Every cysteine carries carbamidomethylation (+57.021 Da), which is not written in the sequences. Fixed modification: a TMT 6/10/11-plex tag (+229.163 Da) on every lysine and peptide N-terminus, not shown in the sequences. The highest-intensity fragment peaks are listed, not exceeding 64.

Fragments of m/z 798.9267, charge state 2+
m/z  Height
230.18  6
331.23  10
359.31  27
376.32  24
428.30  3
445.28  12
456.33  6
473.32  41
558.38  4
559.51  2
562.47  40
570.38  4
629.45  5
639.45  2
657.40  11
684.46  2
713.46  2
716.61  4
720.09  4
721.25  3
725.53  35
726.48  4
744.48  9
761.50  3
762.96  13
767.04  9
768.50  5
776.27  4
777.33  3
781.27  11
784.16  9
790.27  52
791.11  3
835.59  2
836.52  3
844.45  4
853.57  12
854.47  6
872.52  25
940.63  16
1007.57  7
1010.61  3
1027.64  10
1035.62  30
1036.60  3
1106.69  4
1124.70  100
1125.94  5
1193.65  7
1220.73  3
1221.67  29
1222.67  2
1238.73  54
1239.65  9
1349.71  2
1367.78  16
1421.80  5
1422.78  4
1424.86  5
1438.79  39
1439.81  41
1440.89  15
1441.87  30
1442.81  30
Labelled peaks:
| m/z | ion |
|---|---|
| 331.23 | a1 |
| 359.31 | b1 |
| 376.32 | y1 |
| 445.28 | a2 |
| 456.33 | b2-NH3 |
| 473.32 | b2 |
| 562.47 | y2 |
| 570.38 | b3 |
| 629.45 | a4 |
| 639.45 | b4-H2O |
| 657.40 | b4 |
| 725.53 | y3 |
| 744.48 | b5 |
| 790.27 | prec-H2O²⁺ |
| 835.59 | y4-H2O |
| 836.52 | y4-NH3 |
| 844.45 | a6 |
| 853.57 | y4 |
| 872.52 | b6 |
| 940.63 | y5 |
| 1007.57 | a7 |
| 1010.61 | y6-NH3 |
| 1027.64 | y6 |
| 1035.62 | b7 |
| 1036.60 | b7+i |
| 1106.69 | y7-H2O |
| 1124.70 | y7 |
| 1193.65 | a8 |
| 1220.73 | y8-H2O |
| 1221.67 | b8 |
| 1222.67 | b8+i |
| 1238.73 | y8 |
| 1239.65 | y8+i |
What it could be:
  ENPSSQYWK	secure, 99%
Chemical formula: C67[13C]8H111N15[15N]2O21 | Precursor error: +2.4 ppm | Bonds covered: 8 of 8 | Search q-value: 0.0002 | Protein match: Geminin (GMNN, O75496) | Measured neutral mass: 1595.839 Da

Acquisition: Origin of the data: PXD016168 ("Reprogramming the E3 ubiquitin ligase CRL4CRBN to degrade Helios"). Sampled organism(s): Homo sapiens. Conditions of this sample: run type: fraction series; strain: Jurkat; material: cells; health: T-cell acute lymphoblastic leukemia cell line; time: 4 hours; tmt channels: vehicle (DMSO) x3, ALV1 1 µM, ALV2 1 µM; fraction: 18. Enzymatic digestion was performed using trypsin. Instrument and fragmentation method: Orbitrap Fusion Lumos, CID. Fragments were measured at unit resolution, so match them within 0.5 m/z.